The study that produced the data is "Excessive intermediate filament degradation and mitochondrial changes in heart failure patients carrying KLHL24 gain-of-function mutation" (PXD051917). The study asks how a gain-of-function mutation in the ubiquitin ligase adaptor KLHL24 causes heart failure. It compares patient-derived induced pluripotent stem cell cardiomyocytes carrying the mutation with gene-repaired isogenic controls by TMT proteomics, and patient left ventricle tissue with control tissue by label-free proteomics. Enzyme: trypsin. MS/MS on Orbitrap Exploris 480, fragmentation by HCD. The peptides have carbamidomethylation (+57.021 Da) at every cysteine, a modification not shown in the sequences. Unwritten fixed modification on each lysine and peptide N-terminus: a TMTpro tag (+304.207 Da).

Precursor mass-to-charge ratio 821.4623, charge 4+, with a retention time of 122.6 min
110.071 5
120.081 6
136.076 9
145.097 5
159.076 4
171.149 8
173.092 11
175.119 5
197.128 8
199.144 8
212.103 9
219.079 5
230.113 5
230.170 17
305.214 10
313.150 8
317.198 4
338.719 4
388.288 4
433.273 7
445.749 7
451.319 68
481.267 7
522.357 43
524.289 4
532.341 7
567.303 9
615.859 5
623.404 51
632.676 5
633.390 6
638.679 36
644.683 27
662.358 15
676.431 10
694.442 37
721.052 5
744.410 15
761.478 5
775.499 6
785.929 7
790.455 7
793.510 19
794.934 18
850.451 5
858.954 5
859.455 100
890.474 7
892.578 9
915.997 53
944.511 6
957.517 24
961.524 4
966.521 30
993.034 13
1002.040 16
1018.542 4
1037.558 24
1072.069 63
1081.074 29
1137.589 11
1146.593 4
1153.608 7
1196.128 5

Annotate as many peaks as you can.
internal-TA-CO at 145.097 | internal-AS at 159.076 | internal-VV-CO at 171.149 | internal-TA at 173.092 | internal-VV at 199.144 | internal-TQ-H2O at 212.103 | internal-SM at 219.079 | internal-TQ at 230.113 | tag ion at 305.214 | y4-H2O++ at 338.719 | b1+ at 433.273 | y1+ at 451.319 | y2+ at 522.357 | b2+ at 532.341 | b8++ at 615.859 | y3+ at 623.404 | b3+ at 633.390 | y4-H2O+ at 676.431 | y4+ at 694.442 | b10++ at 744.410 | y5-H2O+ at 775.499 | b11-H2O++ at 785.929 | y5+ at 793.510 | b11++ at 794.934 | b12-H2O++ at 850.451 | b12++ at 859.455 | y6+ at 892.578 | b13++ at 915.997 | b14-H2O++ at 957.517 | b6+ at 961.524 | b14++ at 966.521 | b15-H2O++ at 993.034 | b15++ at 1002.040 | y17-NH3++ at 1018.542 | b16++ at 1037.558 | b17-H2O++ at 1072.069 | b17++ at 1081.074 | b18-H2O++ at 1137.589 | b18++ at 1146.593 | b19++ at 1196.128

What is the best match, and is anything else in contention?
{"QVTQEAIRQETEITAASMVVVATAK": 0.99}

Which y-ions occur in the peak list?
y1, y2, y3, y4, y5 and y6.